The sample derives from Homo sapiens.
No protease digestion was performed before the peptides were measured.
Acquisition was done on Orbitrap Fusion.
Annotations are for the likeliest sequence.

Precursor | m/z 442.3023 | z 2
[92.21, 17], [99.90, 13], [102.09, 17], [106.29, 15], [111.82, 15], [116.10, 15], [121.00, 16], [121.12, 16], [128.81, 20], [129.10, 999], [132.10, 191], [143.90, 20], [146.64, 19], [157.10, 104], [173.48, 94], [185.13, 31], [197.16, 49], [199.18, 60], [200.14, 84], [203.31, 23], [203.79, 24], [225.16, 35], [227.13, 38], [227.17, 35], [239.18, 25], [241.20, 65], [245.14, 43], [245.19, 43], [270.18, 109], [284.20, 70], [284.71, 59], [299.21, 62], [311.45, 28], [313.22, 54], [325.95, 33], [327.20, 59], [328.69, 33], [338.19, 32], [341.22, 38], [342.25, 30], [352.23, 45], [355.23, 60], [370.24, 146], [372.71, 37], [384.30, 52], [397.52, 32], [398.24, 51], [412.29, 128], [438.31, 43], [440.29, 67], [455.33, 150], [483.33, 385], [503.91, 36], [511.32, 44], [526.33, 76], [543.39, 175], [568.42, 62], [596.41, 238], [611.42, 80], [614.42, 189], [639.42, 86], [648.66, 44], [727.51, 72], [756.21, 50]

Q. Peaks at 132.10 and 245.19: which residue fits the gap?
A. The interval measures 113.09 and matches leucine or isoleucine (L/I), residue mass 113.08.

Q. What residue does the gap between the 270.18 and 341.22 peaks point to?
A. The gap equals 71.04 and corresponds to alanine (A), which has a residue mass of 71.04.

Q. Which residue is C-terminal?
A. The residue is leucine or isoleucine (L/I).

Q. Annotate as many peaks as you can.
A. [(132.10, "y1 +L"), (245.19, "y2 +L"), (543.39, "y5 +KGL"), (614.42, "y6 +A"), (727.51, "y7 +L"), (157.10, "b2 +GV"), (270.18, "b3 +L"), (341.22, "b4 +A"), (526.33, "b6 +KG"), (639.42, "b7 +L"), (227.17, "y2-H2O"), (129.10, "a2"), (313.22, "a4"), (611.42, "a7"), (185.13, "int(LA)"), (200.14, "int(AK)"), (284.20, "int(VLA)"), (299.21, "int(KGL)"), (370.24, "int(LAKG)"), (412.29, "int(VLAK)")]

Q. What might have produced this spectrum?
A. GVLAKGLLL (98%)